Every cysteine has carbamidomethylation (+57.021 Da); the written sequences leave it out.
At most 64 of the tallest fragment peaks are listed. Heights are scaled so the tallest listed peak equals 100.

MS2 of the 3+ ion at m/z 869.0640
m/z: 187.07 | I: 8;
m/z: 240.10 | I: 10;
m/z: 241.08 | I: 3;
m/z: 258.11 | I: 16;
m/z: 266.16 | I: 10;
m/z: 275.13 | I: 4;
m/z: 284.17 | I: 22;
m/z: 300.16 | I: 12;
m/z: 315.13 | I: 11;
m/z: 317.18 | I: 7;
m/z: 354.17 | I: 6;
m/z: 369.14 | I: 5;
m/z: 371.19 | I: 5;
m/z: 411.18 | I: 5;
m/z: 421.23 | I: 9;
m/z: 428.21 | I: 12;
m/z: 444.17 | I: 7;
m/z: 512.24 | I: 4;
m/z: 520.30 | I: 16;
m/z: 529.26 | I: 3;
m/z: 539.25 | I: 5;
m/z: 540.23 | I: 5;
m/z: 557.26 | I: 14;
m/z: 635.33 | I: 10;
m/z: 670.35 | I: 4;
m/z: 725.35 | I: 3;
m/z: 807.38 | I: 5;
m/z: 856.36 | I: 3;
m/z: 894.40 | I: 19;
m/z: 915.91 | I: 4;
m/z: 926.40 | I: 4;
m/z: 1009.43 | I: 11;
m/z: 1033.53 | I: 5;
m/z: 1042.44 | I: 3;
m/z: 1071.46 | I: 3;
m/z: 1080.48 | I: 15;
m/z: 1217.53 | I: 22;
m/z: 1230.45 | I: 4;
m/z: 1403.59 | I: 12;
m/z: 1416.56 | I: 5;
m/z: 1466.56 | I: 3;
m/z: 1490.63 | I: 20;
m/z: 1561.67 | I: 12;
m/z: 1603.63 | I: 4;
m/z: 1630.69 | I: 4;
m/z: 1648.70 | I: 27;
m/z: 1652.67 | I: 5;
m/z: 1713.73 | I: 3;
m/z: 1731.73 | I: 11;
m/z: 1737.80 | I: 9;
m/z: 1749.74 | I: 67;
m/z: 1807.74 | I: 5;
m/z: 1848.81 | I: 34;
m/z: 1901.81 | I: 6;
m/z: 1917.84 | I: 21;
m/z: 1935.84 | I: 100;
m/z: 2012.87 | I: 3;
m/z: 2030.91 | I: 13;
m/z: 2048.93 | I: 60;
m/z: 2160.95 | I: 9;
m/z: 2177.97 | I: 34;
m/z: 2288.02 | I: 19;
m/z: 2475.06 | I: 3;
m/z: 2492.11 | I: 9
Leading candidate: LGEQELSVTSASGEHADSGDDVHHK (99%)
Chemical formula: C106H165N33O44; Error: +0.5 ppm; Intensity explained: 88%; Bond coverage: 20 of 24; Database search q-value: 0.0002; Species: Sordaria macrospora; Neutral mass: 2604.170 Da
Annotation:
1935.84  y_19
1749.74  y_17
2048.93  y_20
1848.81  y_18
2177.97  y_21
1648.70  y_16
1217.53  y_11
284.17  y_2
1917.84  y_19-H2O
1490.63  y_14
2288.02  y_22-H2O
894.40  y_8
520.30  y_4
258.11  int. EQ
1080.48  y_10
557.26  b_5
2030.91  y_20-H2O
1561.67  y_15
428.21  b_4
300.16  b_3
1403.59  y_13
1731.73  y_17-H2O
315.13  int. GEQ
1009.43  y_9
240.10  int. EQ-H2O
266.16  y_2-H2O
635.33  y_5
421.23  y_3
2160.95  y_21-NH3
2492.11  y_24
187.07  int. GE
444.17  int. GEQE
371.19  int. QEL
411.18  b_4-NH3
539.25  b_5-H2O
540.23  b_5-NH3
807.38  y_7
1630.69  y_16-H2O
915.91  y_18-H2O^2
275.13  int. HH
2475.06  y_24-NH3
529.26  a_5

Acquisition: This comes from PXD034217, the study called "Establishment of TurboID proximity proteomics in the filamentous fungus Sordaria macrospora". The sample was taken from Sordaria macrospora. The sample: material: mycelium; medium: Sordaria Westergaard's medium with 50 nM biotin and 40 mg/L arginine; time: 4 days growth; treatment: biotin boost 10 µM, 30 min; extract: biotin affinity purification (Strep-Tactin). The enzyme used for digestion was trypsin. Instrument of acquisition: Q Exactive HF. Fragments with a clear isotope pattern were recalculated as singly charged ions.